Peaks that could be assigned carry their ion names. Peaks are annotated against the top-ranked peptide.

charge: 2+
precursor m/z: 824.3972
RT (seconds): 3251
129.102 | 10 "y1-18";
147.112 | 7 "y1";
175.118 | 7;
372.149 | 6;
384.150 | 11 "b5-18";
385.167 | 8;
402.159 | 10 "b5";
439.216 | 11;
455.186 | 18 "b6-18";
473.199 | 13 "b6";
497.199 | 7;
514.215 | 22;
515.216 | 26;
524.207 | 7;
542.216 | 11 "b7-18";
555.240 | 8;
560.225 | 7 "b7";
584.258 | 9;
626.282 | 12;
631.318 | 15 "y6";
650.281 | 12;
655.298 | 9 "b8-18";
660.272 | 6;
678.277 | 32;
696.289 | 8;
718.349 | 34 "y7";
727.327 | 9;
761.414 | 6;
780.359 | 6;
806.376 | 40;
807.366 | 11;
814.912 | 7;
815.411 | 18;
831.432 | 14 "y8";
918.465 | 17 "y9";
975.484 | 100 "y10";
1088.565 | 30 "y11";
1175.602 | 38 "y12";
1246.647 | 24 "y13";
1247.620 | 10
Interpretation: TDGGAASIGSLSGGNQQK (prob. 99%)
Error: -3.7 ppm; Intensity explained: 56%; Precursor neutral mass: 1646.780 Da; Stretches of unproven order: T1-A5, G13-Q17

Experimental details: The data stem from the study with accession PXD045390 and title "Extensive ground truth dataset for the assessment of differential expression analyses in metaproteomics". Proteins were proteolysed with trypsin. Instrument used: Orbitrap Exploris 480. Fragmentation used: HCD.